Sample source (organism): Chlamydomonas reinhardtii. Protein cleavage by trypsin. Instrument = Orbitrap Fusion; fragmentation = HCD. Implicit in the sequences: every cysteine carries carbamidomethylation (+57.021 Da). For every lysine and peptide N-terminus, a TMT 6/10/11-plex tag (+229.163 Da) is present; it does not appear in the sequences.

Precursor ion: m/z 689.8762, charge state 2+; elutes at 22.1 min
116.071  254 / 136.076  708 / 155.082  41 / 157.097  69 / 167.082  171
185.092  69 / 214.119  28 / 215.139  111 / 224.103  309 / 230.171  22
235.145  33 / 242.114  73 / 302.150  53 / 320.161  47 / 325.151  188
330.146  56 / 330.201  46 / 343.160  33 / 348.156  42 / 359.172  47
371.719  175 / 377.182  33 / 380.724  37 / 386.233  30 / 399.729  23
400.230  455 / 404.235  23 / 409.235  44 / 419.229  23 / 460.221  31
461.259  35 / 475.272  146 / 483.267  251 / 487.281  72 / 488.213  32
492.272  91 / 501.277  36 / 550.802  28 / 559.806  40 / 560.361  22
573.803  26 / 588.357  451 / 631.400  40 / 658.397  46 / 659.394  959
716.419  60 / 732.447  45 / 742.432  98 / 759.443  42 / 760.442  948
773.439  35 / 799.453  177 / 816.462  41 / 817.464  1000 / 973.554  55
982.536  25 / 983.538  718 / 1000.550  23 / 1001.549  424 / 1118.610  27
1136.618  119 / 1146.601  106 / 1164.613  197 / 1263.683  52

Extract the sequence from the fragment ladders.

The precursor at m/z 689.8762, charge 2+, has a neutral mass of 1377.738 Da.

b ladder (N-terminus first), start = proton (1.007):
b2 404.235: +403.228 = maybe S + S, after taking off the terminal +229.16
b3 475.272: +71.037 = A
b4 588.357: +113.085 = L/I
b5 659.394: +71.037 = A
b6 760.442: +101.048 = T
b7 817.464: +57.022 = G
b9 1001.549: +184.085 = maybe P + S; order not shown
b10 1164.613: +163.064 = Y
b11 1263.683: +99.070 = V
Last b ion to MH+ minus water: 97.05 = P

These steps get as far as [403.228]ALATG[184.085]YVP, leaving the gaps open. Leu and Ile weigh the same, so both are written L.

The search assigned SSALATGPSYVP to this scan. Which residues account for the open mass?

403.228 = [TMT6plex]-SS (calculated 403.227)
184.085 = PS (calculated 184.085)
Calculated mass 1377.734 Da; observed 1377.738 Da.

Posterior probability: 99%
Ion assignments: 817.464 = b7, 659.394 = b5, 760.442 = b6, 983.538 = b9-H2O, 136.076 = imm. Y, 588.357 = b4, 1001.549 = b9, 224.103 = internal GPS-H2O, 116.071 = y1, 1164.613 = b10, 799.453 = b7-H2O, 167.082 = internal PS-H2O, 475.272 = b3, 1136.618 = a10, 215.139 = y2, 1146.601 = b10-H2O, 742.432 = b6-H2O, 242.114 = internal GPS, 157.097 = internal PS-CO, 185.092 = internal PS, 330.146 = internal PSY-H2O, 973.554 = a9, 1263.683 = b11, 732.447 = a6, 348.156 = internal PSY, 155.082 = internal GP, 631.400 = a5, 343.160 = internal TGPS, 404.235 = b2, 230.171 = tag ion, 560.361 = a4